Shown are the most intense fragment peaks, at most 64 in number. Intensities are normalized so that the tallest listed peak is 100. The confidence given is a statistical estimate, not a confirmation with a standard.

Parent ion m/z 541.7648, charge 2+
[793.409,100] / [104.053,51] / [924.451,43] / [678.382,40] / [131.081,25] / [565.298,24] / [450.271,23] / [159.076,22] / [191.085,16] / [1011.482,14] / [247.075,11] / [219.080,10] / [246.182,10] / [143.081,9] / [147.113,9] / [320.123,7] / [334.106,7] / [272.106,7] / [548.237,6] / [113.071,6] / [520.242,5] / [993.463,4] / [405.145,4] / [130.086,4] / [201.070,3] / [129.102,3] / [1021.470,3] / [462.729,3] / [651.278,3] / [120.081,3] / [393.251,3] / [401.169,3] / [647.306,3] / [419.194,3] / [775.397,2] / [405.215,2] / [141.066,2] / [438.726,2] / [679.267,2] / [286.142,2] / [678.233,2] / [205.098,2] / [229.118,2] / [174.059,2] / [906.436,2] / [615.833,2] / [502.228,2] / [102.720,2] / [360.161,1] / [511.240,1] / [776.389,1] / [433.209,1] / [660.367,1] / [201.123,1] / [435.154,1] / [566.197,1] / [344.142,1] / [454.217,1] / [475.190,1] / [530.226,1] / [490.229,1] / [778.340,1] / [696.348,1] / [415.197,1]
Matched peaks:
imm. M: 104.053
imm. F: 120.081
y1-H2O: 129.102
y1-NH3: 130.086
a2: 131.081
b2-H2O: 141.066
y1: 147.113
b2: 159.076
int SM-CO: 191.085
int SM-H2O: 201.070
int DL-CO: 201.123
int GF: 205.098
int SM: 219.080
int DL: 229.118
y2: 246.182
int MD: 247.075
b3-H2O: 272.106
int LDG: 286.142
int DGF: 320.123
int SMD: 334.106
int MDL: 360.161
y3: 393.251
int DLDG: 401.169
b4: 405.145
int DGFV: 419.194
int LDGF: 433.209
y4: 450.271
y8-NH3^2: 454.217
y8^2: 462.729
y5: 565.298
y6-H2O: 660.367
y6: 678.382
y7-H2O: 775.397
y7-NH3: 776.389
y7: 793.409
y8-H2O: 906.436
y8: 924.451
y9-H2O: 993.463
y9: 1011.482
Top candidate: ASMDLDGFVK, probability 99%
Calculated monoisotopic mass: 1081.5114 Da | Precursor mass error: +3.4 ppm | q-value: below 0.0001 | Protein match: Dihydrolipoyl dehydrogenase (Celly_3023, F0RCV8) | Position in protein: 410-419 | Taxon: Cellulophaga lytica

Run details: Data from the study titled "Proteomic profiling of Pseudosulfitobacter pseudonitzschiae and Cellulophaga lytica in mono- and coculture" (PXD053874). Organisms in this study: Cellulophaga lytica and Pseudosulfitobacter pseudonitzschiae. Proteolysis: trypsin. MS instrument: Orbitrap Exploris 480 | fragmentation: HCD.